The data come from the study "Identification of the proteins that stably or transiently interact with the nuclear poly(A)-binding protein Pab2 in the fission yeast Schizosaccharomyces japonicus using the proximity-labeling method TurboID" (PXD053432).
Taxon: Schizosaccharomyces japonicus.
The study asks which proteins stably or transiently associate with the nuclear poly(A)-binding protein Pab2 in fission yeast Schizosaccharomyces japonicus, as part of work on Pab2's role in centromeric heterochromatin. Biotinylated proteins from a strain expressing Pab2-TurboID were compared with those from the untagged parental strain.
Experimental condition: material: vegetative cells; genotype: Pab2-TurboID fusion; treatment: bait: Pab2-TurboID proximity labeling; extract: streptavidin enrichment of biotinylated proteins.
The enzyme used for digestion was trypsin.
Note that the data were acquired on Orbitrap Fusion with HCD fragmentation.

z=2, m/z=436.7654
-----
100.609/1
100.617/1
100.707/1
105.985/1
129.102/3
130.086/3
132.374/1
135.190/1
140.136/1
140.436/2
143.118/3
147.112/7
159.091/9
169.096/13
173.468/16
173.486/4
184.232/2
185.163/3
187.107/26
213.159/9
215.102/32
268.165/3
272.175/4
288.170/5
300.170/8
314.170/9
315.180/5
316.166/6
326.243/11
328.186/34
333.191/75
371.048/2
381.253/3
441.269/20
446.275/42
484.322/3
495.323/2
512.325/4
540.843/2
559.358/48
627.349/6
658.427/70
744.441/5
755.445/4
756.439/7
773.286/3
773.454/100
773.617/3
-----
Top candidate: VDVLLWK
Match confidence: secure
Molecular formula: C43H69N9O10
Calculated mass: 871.5167 Da
Mass error: -0.6 ppm
Explained intensity: 85%
Backbone bonds with an ion: 6 of 6
Protein: Reticulon-like protein (rtn1, B6JZ25)
Protein's organism: Schizosaccharomyces japonicus
Precursor neutral mass: 871.516 Da
Termini: one end was not made by the enzyme
Interpreted peaks: 129.10 is y1-H2O+, 130.09 is y1-NH3+, 147.11 is y1+, 159.09 is Imm-W, 185.16 is internal VL-CO, 187.11 is a2+, 213.16 is internal VL, 215.10 is b2+, 272.18 is internal LW-CO, 300.17 is internal LW, 314.17 is b3+, 315.18 is y2-H2O+, 316.17 is y2-NH3+, 326.24 is internal VLL, 328.19 is internal DVL, 333.19 is y2+, 441.27 is internal DVLL, 446.28 is y3+, 512.33 is internal VLLW, 559.36 is y4+, 658.43 is y5+, 755.45 is y6-H2O+, 773.45 is y6+